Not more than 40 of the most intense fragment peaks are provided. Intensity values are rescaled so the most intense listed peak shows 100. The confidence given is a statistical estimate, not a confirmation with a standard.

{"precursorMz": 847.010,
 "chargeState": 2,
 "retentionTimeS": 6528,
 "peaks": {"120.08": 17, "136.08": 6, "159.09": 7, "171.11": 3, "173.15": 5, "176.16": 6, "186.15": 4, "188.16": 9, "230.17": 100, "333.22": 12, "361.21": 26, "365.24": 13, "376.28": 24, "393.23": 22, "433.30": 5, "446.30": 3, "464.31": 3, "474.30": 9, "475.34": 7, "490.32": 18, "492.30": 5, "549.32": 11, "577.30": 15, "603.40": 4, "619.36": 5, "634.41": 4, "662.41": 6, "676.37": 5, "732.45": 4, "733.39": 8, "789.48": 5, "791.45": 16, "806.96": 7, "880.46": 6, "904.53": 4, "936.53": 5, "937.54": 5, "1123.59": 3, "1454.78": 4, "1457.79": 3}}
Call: [+229.1629]-YVGLELWQVK[+229.1629] (prob. 0.99)
Calculated monoisotopic mass: 1692.0016 Da
Matched intensity: 58%
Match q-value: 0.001
Measured neutral mass: 1692.005 Da
Labelled peaks: 376.28 -> y1 | 475.34 -> y2 | 603.40 -> y3 | 789.48 -> y4 | 393.23 -> b1 | 492.30 -> b2 | 549.32 -> b3 | 662.41 -> b4 | 791.45 -> b5 | 904.53 -> b6 | 474.30 -> b2-18 | 365.24 -> a1 | 464.31 -> a2 | 634.41 -> a4 | 136.08 -> Y immonium | 159.09 -> W immonium | 230.17 -> whole tag

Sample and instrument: Peptides were generated by digestion with trypsin. Instrument: Q Exactive; fragmentation: HCD.